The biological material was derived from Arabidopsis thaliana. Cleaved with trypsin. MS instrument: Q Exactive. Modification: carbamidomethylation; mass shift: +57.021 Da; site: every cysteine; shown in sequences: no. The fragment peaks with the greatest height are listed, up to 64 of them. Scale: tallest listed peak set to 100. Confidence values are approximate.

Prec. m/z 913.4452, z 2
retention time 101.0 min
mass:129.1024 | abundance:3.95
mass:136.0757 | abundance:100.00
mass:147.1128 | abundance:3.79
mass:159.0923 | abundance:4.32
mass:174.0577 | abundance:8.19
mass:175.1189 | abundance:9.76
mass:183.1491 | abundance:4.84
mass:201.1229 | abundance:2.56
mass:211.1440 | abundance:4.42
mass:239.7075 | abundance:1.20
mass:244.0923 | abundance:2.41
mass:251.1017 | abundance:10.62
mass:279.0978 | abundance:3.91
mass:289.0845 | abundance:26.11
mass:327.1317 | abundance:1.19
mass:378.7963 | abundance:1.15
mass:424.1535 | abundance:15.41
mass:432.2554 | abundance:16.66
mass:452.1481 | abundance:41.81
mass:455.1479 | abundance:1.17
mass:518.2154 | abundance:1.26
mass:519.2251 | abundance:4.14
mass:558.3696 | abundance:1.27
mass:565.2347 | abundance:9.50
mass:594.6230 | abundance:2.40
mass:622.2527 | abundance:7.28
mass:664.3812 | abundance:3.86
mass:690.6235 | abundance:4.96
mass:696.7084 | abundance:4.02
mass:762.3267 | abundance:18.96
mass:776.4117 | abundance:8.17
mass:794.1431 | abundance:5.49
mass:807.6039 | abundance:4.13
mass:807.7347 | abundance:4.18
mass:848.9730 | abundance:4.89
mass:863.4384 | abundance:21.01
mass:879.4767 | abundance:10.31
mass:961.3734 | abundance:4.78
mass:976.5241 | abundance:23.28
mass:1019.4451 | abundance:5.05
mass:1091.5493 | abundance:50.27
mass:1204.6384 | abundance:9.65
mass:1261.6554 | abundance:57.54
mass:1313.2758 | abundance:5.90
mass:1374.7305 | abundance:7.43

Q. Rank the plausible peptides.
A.
1. [Acetyl]-MDYLGIDLSCAIGSLR: 0.99

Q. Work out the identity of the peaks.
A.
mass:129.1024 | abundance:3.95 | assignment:unassigned
mass:136.0757 | abundance:100.00 | assignment:Imm-Y
mass:147.1128 | abundance:3.79 | assignment:unassigned
mass:159.0923 | abundance:4.32 | assignment:unassigned
mass:174.0577 | abundance:8.19 | assignment:b(1)
mass:175.1189 | abundance:9.76 | assignment:y(1)
mass:183.1491 | abundance:4.84 | assignment:unassigned
mass:201.1229 | abundance:2.56 | assignment:internal LS
mass:211.1440 | abundance:4.42 | assignment:unassigned
mass:239.7075 | abundance:1.20 | assignment:unassigned
mass:244.0923 | abundance:2.41 | assignment:unassigned
mass:251.1017 | abundance:10.62 | assignment:internal DY-CO
mass:279.0978 | abundance:3.91 | assignment:internal DY
mass:289.0845 | abundance:26.11 | assignment:b(2)
mass:327.1317 | abundance:1.19 | assignment:unassigned
mass:378.7963 | abundance:1.15 | assignment:unassigned
mass:424.1535 | abundance:15.41 | assignment:a(3)
mass:432.2554 | abundance:16.66 | assignment:y(4)
mass:452.1481 | abundance:41.81 | assignment:b(3)
mass:455.1479 | abundance:1.17 | assignment:unassigned
mass:518.2154 | abundance:1.26 | assignment:unassigned
mass:519.2251 | abundance:4.14 | assignment:unassigned
mass:558.3696 | abundance:1.27 | assignment:unassigned
mass:565.2347 | abundance:9.50 | assignment:b(4)
mass:594.6230 | abundance:2.40 | assignment:unassigned
mass:622.2527 | abundance:7.28 | assignment:b(5)
mass:664.3812 | abundance:3.86 | assignment:unassigned
mass:690.6235 | abundance:4.96 | assignment:unassigned
mass:696.7084 | abundance:4.02 | assignment:unassigned
mass:762.3267 | abundance:18.96 | assignment:unassigned
mass:776.4117 | abundance:8.17 | assignment:y(7)
mass:794.1431 | abundance:5.49 | assignment:unassigned
mass:807.6039 | abundance:4.13 | assignment:unassigned
mass:807.7347 | abundance:4.18 | assignment:unassigned
mass:848.9730 | abundance:4.89 | assignment:unassigned
mass:863.4384 | abundance:21.01 | assignment:y(8)
mass:879.4767 | abundance:10.31 | assignment:unassigned
mass:961.3734 | abundance:4.78 | assignment:unassigned
mass:976.5241 | abundance:23.28 | assignment:y(9)
mass:1019.4451 | abundance:5.05 | assignment:unassigned
mass:1091.5493 | abundance:50.27 | assignment:y(10)
mass:1204.6384 | abundance:9.65 | assignment:y(11)
mass:1261.6554 | abundance:57.54 | assignment:y(12)
mass:1313.2758 | abundance:5.90 | assignment:unassigned
mass:1374.7305 | abundance:7.43 | assignment:y(13)

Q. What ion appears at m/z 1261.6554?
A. Assignment for m/z 1261.6554: y(12), i.e. the last 12 residues (GIDLSCAIGSLR), charge 1+.

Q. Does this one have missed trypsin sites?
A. Zero missed sites.

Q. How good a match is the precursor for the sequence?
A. Taking 913.4448 as the calculated m/z, the error equals +0.5 ppm.